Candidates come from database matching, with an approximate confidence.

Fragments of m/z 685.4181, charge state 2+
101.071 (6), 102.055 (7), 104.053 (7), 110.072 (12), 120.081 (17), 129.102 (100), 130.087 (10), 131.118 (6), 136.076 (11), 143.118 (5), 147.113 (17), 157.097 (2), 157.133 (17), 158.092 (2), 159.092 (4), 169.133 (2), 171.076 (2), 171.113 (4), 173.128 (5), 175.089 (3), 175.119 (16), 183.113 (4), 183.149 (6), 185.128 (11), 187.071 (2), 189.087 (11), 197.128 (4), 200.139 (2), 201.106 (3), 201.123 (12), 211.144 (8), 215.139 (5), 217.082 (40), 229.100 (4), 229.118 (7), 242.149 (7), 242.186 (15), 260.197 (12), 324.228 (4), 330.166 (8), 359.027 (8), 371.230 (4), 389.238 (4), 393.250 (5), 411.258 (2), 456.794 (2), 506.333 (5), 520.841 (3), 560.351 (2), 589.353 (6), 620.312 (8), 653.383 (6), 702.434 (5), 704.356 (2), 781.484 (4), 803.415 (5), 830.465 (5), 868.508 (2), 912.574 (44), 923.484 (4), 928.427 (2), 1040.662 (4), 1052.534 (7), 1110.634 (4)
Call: SEIKPLLSIELK (very strong, 99%)
Mods: none
Precursor mass error: -0.9 ppm
Backbone bonds with an ion: 9 of 11
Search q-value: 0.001
Peak labels: 102.06: E immonium | 129.10: y1-H2O | 130.09: y1-NH3 | 147.11: y1 | 189.09: a2 | 217.08: b2 | 242.19: y2-H2O | 260.20: y2 | 324.23: internal PLL | 330.17: b3 | 371.23: y3-H2O | 389.24: y3 | 411.26: internal PLLS | 456.79: y8++ | 520.84: y9++ | 589.35: y5 | 653.38: internal PLLSIE | 702.43: y6 | 781.48: b7 | 868.51: b8 | 912.57: y8 | 1040.66: y9 | 1110.63: b10

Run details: Digestion of the proteins employed trypsin. The instrument used was Q Exactive.